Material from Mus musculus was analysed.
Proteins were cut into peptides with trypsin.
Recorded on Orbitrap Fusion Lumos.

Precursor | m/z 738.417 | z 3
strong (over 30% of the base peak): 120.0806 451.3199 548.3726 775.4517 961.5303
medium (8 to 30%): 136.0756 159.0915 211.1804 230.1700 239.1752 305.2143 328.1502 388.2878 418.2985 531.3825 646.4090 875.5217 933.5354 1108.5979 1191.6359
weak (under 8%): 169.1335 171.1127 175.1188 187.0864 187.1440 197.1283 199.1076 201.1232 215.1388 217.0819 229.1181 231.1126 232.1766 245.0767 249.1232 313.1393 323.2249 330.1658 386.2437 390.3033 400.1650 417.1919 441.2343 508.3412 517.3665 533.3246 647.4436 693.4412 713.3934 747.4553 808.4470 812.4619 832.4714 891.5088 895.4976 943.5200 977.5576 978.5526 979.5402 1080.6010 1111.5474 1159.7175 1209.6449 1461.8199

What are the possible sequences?
[TMTpro]-LLDEWFTLDEVPK[TMTpro]
ID confidence: high, 99%
Competing matches: -

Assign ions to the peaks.
y1 451.3199, y2 548.3726, y3 647.4436, y5 891.5088, b1 418.2985, b2 531.3825, b3 646.4090, b4 775.4517, b5 961.5303, b6 1108.5979, b7 1209.6449, b5-H2O 943.5200, b7-H2O 1191.6359, a1 390.3033, a4 747.4553, a5 933.5354, a6 1080.6010, internal-VP-CO 169.1335, internal-TL-CO 187.1440, internal-VP 197.1283, internal-LD-CO 201.1232, internal-TL 215.1388, internal-DE-CO 217.0819, internal-LD 229.1181, internal-FT-H2O 231.1126, internal-DE 245.0767, internal-FT 249.1232, internal-TLD 330.1658, imm(F) 120.0806, imm(W) 159.0915, whole tag 305.2143

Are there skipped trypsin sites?
No, none.

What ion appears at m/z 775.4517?
The signal at m/z 775.4517 is annotated b4: the first 4 residues (LLDE), charge 1+.

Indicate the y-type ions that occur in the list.
y1, y2, y3 and y5.